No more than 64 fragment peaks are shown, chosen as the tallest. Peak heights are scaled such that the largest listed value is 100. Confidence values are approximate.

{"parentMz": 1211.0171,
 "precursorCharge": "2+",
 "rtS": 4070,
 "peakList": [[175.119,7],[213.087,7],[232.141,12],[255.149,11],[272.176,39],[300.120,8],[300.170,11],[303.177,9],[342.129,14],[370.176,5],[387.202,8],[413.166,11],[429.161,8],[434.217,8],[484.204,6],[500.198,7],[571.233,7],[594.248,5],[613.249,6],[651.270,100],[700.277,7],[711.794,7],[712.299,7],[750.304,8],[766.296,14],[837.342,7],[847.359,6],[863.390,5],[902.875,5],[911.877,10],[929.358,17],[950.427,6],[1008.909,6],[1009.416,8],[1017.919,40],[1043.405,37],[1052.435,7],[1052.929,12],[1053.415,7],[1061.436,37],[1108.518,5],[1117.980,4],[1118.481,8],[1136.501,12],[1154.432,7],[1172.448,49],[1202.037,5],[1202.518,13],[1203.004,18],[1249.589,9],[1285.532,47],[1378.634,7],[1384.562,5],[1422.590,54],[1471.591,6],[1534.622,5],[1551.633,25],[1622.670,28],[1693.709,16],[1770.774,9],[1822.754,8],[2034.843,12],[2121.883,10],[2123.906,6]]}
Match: WISPDEAAEHLENYDGC(cam)MAGR, 0.99
Modifications: carbamidomethylation on C17
Elemental formula: C102H149N29O36S2
Calculated mass: 2420.0161 Da
Error: +1.4 ppm
Explained intensity: 87%
Backbone bonds with an ion: 19 of 20
Neutral mass: 2420.020 Da
Peak identities: 651.270 is y6, 1422.590 is y12, 1172.448 is y10, 1285.532 is y11, 1017.919 is y18++, 272.176 is a2, 1061.436 is y19++, 1043.405 is y9, 1622.670 is y14, 1551.633 is y13, 929.358 is y8, 1693.709 is y15, 766.296 is y7, 342.129 is internal-PDE, 1202.518 is parent-NH3++, 2034.843 is y18, 1136.501 is b10, 1052.929 is y19-NH3++, 232.141 is y2, 300.170 is b2, 413.166 is internal-PDEA, 911.877 is y16++, 2121.883 is y19, 1770.774 is b15, 1249.589 is b11, 303.177 is y3, 434.217 is y4, 429.161 is internal-SPDE, 387.202 is b3, 1009.416 is y18-NH3++, 300.120 is internal-SPD, 1822.754 is y16, 1118.481 is b10-H2O, 175.119 is y1, 712.299 is y12++ isotope, 213.087 is internal-PD, 1052.435 is y19-H2O++, 711.794 is y12++, 1378.634 is b12, 1154.432 is y10-H2O, 613.249 is internal-PDEAAE, 1008.909 is y18-H2O++, 484.204 is internal-PDEAA, 847.359 is y15++, 594.248 is y5, 1534.622 is y13-NH3, 902.875 is y16-H2O++, 1117.980 is y20++

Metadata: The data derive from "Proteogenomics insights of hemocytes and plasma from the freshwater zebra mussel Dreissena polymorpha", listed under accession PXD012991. The sample was prepared from Dreissena polymorpha. The protein sample was treated with trypsin for digestion. Instrument = Q Exactive.